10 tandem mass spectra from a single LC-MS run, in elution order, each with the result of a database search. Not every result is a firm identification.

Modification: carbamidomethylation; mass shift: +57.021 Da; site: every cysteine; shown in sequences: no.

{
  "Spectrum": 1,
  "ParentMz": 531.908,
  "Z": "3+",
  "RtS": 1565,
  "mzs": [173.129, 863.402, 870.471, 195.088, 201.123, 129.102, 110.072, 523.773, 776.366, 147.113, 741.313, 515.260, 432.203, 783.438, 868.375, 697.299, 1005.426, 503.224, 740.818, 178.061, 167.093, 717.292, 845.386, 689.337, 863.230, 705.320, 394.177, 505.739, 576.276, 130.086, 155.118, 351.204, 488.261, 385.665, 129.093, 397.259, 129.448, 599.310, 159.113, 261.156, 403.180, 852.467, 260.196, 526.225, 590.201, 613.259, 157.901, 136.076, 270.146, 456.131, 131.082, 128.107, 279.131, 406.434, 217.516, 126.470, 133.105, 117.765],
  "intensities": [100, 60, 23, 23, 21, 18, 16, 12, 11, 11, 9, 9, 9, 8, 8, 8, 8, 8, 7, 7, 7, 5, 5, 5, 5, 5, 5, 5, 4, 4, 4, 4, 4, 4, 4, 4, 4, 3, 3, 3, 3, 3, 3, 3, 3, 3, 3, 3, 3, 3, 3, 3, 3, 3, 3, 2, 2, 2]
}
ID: LSSATEHYESNNNK [99%]
Formula: C65H100N20O27
Observed mass: 1592.702 Da
Fragment assignments: H immonium = 110.072; y1-H2O = 129.102; y1-NH3 = 130.086; y2(2+) = 131.082; Y immonium = 136.076; y1 = 147.113; a2 = 173.129; b2 = 201.123; y2 = 261.156; b3-H2O = 270.146; y8(2+) = 503.224; precursor-NH3(3+) = 526.225; y5 = 576.276; y12(2+) = 697.299; y6 = 705.320; y13(2+) = 740.818; y13(2+) 13C = 741.313; y7 = 868.375; y8 = 1005.426

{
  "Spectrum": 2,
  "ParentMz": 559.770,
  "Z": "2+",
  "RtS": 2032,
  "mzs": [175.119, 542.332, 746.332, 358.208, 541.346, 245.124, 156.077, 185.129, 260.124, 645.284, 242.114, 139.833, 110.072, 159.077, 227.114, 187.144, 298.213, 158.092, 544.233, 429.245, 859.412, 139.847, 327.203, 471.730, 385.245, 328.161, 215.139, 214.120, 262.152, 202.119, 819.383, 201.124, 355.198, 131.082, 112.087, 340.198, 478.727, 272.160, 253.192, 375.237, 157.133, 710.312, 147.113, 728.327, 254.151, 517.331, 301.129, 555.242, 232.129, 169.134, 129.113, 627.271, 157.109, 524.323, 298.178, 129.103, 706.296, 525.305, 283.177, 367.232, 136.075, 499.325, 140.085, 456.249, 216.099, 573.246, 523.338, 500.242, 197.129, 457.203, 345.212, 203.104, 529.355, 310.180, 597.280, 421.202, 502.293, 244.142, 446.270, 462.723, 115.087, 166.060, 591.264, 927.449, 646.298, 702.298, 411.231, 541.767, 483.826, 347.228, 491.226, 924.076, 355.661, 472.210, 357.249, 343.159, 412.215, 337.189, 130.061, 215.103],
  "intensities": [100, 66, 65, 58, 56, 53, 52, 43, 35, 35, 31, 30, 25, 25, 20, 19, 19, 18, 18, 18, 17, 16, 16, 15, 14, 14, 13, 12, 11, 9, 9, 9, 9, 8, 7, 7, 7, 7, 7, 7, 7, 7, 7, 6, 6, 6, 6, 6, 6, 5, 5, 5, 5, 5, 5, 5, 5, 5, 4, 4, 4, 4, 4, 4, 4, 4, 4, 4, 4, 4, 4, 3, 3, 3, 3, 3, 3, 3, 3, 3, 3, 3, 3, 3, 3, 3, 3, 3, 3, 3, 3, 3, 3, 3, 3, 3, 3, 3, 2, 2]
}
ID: TGTLTTSETAH [99%]
Formula: C45H75N13O20
Observed mass: 1117.525 Da
Fragment assignments: H immonium = 110.072; a2 = 131.082; y1 = 156.077; b2 = 159.077; y2 = 227.114; a3 = 232.129; b3-H2O = 242.114; internal GTL-H2O = 254.151; b3 = 260.124; internal GTL = 272.160; y3 = 328.161; b4-H2O = 355.198; y8-H2O(2+) = 421.202; b5-H2O = 456.249; y4 = 457.203; y9-H2O(2+) = 471.730; y10-H2O(2+) = 500.242; y5 = 544.233; y6-H2O = 627.271; y6 = 645.284; y7-H2O = 728.327; y7 = 746.332; y8 = 859.412

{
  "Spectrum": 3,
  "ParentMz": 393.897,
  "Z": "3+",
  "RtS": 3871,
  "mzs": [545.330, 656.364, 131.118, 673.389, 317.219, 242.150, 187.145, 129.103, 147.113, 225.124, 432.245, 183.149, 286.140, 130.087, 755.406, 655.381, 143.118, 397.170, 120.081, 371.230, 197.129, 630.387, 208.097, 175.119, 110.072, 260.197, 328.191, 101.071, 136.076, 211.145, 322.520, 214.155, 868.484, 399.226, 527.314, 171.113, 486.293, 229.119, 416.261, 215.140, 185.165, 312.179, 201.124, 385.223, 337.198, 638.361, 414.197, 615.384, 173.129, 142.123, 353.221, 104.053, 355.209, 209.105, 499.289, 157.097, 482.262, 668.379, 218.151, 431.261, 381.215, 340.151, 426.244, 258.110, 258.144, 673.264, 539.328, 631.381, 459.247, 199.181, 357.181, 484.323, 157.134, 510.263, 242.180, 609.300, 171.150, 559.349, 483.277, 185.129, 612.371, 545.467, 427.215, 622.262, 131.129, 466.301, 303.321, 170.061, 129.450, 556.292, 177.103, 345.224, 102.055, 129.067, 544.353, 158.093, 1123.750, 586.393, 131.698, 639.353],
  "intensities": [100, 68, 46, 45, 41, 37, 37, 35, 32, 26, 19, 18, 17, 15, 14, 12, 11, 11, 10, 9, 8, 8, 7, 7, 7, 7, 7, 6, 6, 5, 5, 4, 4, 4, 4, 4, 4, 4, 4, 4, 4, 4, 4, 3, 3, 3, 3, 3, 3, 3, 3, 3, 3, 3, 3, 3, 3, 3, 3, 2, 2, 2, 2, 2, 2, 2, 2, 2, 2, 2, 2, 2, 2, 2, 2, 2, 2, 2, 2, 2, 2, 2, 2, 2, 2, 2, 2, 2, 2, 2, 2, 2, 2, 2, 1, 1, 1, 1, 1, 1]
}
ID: TIPLSELAHAK [99%]
Formula: C53H90N14O16
Observed mass: 1178.669 Da
Fragment assignments: E immonium = 102.055; H immonium = 110.072; y1-H2O = 129.103; y1-NH3 = 130.087; y1 = 147.113; a2 = 187.145; b2-H2O = 197.129; y2-NH3 = 201.124; b2 = 215.140; y2 = 218.151; y9(3+) = 322.520; y3-H2O = 337.198; y3 = 355.209; y4 = 426.244; y9(2+) = 483.277; y5 = 539.328; y6 = 668.379; y7 = 755.406; y8 = 868.484

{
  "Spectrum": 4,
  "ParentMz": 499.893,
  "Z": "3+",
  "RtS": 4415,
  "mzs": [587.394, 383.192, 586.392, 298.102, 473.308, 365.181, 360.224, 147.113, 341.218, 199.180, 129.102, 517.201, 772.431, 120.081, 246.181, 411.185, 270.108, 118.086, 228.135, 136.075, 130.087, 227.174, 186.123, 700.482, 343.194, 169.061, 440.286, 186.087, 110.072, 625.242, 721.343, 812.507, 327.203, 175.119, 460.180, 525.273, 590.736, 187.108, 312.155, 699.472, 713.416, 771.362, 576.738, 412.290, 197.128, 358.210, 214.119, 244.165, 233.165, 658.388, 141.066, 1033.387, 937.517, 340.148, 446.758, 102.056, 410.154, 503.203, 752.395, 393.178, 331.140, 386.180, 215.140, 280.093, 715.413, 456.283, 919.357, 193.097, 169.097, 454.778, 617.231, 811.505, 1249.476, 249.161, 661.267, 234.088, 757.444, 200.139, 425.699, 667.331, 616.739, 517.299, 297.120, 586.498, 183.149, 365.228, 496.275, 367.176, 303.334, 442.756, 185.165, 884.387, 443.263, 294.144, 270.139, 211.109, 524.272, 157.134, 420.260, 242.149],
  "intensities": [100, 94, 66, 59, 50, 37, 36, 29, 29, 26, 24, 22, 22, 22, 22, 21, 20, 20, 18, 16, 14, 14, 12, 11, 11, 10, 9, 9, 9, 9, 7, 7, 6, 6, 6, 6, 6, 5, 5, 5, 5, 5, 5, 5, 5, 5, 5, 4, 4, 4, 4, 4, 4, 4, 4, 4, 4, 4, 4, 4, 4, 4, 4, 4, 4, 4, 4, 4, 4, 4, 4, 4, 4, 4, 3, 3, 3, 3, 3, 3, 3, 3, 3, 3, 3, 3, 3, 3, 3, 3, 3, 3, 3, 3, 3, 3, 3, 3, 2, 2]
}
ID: DVHDGHEENFSIV [50%]
Observed mass: 1496.657 Da
Fragment assignments: E immonium = 102.056; H immonium = 110.072; y1 = 118.086; F immonium = 120.081; a2 = 187.108; b6(2+) = 331.140; b8(2+) = 460.180; b9(2+) = 517.201; b10(2+) = 590.736; b11-H2O(2+) = 625.242; b6 = 661.267; b8 = 919.357; b9 = 1033.387; b11-H2O = 1249.476

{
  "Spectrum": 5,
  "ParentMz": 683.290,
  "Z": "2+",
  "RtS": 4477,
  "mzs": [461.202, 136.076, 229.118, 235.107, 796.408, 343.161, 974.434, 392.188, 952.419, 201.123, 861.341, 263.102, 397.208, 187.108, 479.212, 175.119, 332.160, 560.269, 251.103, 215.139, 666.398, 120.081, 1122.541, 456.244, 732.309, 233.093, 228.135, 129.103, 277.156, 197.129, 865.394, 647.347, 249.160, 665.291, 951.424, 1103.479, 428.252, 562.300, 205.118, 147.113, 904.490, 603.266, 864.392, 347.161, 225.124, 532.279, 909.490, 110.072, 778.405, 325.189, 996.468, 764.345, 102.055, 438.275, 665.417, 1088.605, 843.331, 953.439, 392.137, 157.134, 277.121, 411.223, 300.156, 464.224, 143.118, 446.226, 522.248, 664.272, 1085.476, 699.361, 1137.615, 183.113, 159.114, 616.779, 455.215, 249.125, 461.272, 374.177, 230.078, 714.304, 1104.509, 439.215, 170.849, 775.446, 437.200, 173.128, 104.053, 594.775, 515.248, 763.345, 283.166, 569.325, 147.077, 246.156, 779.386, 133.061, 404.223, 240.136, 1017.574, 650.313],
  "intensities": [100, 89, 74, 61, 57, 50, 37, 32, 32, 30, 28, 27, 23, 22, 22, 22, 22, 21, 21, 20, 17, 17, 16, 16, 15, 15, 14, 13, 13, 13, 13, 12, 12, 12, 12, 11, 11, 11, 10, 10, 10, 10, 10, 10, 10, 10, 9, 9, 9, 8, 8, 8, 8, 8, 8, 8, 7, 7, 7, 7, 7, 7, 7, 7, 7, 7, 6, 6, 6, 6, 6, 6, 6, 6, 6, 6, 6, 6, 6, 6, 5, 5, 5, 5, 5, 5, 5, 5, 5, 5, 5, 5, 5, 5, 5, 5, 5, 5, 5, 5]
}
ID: DFELEETDEE(-18.01)K [70%] or DFELEETD(-18.01)EEK [10%] or DFELEETDE(-18.01)EK [5%]
Too few site-determining ions to place the modification firmly.
Observed mass: 1364.565 Da
Fragment assignments for the leading candidate: E immonium = 102.055; F immonium = 120.081; y1-H2O = 129.103; y1 = 147.113; a2 = 235.107; y2-H2O = 240.136; b2 = 263.102; y8-NH3(2+) = 479.212; y5 = 603.266; y10-H2O(2+) = 616.779; y6-H2O = 714.304; y6 = 732.309; y7-H2O = 843.331; y7 = 861.341; y8 = 974.434; y9-H2O = 1085.476; y9 = 1103.479

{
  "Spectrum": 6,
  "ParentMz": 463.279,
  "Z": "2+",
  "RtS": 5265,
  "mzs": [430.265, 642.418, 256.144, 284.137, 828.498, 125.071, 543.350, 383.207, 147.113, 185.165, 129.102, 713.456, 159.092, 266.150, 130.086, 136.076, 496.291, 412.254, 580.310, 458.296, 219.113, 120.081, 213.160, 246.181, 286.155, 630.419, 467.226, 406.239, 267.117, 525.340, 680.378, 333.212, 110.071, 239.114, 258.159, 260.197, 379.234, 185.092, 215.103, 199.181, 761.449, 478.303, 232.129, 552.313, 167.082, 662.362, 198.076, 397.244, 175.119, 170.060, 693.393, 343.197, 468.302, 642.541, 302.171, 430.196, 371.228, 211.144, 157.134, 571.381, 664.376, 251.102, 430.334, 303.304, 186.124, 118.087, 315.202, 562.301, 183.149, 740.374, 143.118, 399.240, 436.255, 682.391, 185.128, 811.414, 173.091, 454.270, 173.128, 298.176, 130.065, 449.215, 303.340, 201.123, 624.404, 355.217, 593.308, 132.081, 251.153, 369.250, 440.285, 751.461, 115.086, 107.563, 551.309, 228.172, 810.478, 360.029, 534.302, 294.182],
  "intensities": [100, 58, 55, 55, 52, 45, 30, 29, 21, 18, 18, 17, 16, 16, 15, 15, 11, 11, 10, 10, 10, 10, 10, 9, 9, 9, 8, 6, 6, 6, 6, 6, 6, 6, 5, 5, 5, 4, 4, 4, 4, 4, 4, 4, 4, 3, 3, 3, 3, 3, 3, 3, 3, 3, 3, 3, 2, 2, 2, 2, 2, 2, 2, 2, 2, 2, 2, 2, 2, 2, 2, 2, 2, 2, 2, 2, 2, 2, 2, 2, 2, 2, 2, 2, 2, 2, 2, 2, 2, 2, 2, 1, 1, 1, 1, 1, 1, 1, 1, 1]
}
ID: PWVLPSVK [99%]
Formula: C46H72N10O10
Observed mass: 924.543 Da
Fragment assignments: y1-H2O = 129.102; y1-NH3 = 130.086; y1 = 147.113; W immonium = 159.092; internal PS-H2O = 167.082; internal LP-CO = 183.149; internal PS = 185.092; internal VL-CO = 185.165; internal LP = 211.144; internal VL = 213.160; y2-H2O = 228.172; y2 = 246.181; a2 = 256.144; internal WV-CO = 258.159; b2 = 284.137; internal WV = 286.155; internal LPS = 298.176; y3-H2O = 315.202; y3 = 333.212; b3 = 383.207; internal VLPS = 397.244; internal WVL = 399.240; y7-NH3(2+) = 406.239; y4-H2O = 412.254; y4 = 430.265; precursor-H2O(2+) = 454.270; b4 = 496.291; y5-H2O = 525.340; y5 = 543.350; y6-H2O = 624.404; y6 = 642.418; b6-H2O = 662.362; b6 = 680.378; y7-H2O = 810.478; y7 = 828.498

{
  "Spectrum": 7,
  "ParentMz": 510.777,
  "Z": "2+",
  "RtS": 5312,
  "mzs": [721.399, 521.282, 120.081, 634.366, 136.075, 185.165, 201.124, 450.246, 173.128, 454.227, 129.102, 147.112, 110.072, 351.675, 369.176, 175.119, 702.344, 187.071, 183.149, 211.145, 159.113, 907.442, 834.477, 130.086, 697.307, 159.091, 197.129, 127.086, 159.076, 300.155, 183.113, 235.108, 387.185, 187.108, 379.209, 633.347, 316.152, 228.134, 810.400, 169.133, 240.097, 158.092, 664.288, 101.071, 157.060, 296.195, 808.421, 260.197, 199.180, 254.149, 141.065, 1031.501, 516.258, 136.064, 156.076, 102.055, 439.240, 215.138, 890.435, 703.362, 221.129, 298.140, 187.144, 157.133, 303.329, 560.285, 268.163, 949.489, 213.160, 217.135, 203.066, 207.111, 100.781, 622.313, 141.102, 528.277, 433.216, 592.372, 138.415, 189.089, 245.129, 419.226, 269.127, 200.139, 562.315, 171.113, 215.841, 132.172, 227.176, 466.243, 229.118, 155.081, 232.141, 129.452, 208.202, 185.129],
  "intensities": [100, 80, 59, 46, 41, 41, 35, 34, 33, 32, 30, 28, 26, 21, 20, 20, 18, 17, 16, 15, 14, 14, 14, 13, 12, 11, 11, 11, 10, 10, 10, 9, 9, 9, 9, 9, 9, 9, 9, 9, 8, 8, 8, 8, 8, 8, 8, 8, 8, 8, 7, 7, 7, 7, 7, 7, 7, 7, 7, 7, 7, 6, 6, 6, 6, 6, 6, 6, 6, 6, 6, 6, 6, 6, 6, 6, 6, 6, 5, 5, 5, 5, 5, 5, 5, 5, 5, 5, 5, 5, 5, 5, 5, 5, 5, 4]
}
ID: ADISLAAFGR [99%]
Formula: C45H73N13O14
Protein match: Adenosylhomocysteinase (SAH1, P83783)
Observed mass: 1019.539 Da
Fragment assignments: F immonium = 120.081; y1-NH3 = 158.092; a2 = 159.076; y1 = 175.119; b2 = 187.071; y2 = 232.141; internal DIS-H2O = 298.140; b3 = 300.155; internal DIS = 316.152; b4-H2O = 369.176; y3 = 379.209; b4 = 387.185; y4-NH3 = 433.216; y4 = 450.246; y5 = 521.282; y6 = 634.366; y7 = 721.399; y8 = 834.477

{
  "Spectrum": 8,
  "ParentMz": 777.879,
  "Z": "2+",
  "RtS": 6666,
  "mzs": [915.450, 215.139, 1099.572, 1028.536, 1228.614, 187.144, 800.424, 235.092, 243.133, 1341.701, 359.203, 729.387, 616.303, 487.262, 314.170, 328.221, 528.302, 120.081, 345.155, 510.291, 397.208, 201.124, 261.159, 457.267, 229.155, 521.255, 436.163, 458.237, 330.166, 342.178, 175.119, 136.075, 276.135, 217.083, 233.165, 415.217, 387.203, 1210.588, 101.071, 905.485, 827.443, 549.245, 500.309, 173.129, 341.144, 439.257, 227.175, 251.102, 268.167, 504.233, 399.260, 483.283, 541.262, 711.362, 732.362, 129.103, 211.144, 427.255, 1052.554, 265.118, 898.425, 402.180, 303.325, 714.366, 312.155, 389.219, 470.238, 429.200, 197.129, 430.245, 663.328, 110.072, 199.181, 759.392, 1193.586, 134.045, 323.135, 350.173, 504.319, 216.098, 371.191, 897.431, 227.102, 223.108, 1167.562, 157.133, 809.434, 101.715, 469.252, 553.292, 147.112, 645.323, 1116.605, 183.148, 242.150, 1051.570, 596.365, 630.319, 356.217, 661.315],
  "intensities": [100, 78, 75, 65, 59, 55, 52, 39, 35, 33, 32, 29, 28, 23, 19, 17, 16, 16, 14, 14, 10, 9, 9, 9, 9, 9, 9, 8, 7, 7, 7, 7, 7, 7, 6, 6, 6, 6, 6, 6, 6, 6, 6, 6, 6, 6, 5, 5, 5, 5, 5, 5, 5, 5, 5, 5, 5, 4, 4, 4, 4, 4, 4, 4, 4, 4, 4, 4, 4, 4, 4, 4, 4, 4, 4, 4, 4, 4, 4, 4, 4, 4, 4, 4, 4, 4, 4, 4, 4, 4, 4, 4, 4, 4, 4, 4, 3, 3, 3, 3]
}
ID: LESYVASIEQTVTD [25%]
Observed mass: 1553.743 Da
Fragment assignments: Q immonium = 101.071; y1 = 134.045; Y immonium = 136.075; a2 = 215.139; y2-H2O = 217.083; y2 = 235.092; b2 = 243.133; b3-H2O = 312.155; b3 = 330.166; b6-H2O = 645.323; b6 = 663.328; b7-H2O = 732.362

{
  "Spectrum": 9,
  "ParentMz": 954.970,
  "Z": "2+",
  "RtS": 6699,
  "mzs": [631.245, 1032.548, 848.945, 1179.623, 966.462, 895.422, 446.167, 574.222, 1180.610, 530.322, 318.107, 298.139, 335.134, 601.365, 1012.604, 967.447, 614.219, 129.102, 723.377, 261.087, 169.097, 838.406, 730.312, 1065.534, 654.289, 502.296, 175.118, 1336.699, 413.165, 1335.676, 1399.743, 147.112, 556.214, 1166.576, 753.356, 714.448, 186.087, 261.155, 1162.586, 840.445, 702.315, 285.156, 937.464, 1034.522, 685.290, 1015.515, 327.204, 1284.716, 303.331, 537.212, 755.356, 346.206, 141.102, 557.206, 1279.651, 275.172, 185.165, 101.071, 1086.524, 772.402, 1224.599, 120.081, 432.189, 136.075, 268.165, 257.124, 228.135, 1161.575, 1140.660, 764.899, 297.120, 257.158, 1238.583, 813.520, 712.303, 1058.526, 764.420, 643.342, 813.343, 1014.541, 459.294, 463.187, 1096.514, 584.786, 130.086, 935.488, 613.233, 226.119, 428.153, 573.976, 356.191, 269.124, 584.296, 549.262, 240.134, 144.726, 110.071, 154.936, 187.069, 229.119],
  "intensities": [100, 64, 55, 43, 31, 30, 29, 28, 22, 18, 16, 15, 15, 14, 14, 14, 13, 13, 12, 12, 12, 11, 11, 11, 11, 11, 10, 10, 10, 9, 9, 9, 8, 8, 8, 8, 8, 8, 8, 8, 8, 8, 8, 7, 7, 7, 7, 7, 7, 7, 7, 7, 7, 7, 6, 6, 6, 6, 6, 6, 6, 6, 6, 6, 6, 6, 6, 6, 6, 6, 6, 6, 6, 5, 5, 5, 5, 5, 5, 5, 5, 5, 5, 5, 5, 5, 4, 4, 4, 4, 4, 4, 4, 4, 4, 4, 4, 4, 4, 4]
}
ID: no reliable match
Observed mass: 1907.925 Da

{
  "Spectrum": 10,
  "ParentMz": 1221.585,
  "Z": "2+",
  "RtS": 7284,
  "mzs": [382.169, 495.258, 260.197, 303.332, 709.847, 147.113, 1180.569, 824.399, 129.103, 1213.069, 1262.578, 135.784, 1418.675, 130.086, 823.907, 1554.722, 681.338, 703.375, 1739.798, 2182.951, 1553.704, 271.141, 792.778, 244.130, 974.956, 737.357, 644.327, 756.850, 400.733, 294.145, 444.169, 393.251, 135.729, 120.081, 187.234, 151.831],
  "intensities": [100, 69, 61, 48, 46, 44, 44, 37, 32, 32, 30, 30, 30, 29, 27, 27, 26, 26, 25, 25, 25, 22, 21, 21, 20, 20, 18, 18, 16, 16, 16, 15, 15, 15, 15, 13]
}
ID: VNGQ(-17.03)LWDLDRPFEGEANEEIK [60%] or VN(-17.03)GQLWDLDRPFEGEANEEIK [15%]
Too few site-determining ions to place the modification firmly.
Observed mass: 2441.155 Da
Fragment assignments for the leading candidate: F immonium = 120.081; y1-H2O = 129.103; y1-NH3 = 130.086; y1 = 147.113; y2 = 260.197; b3 = 271.141; b4 = 382.169; internal EANE = 444.169; b5 = 495.258; b6 = 681.338; y6 = 703.375; y12(2+) = 709.847; y14(2+) = 823.907; b10 = 1180.569; precursor-NH3(2+) = 1213.069; y11 = 1262.578; y12 = 1418.675; b15 = 1739.798; b19 = 2182.951

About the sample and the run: The protease here was trypsin. The technique used to fragment the peptides was HCD.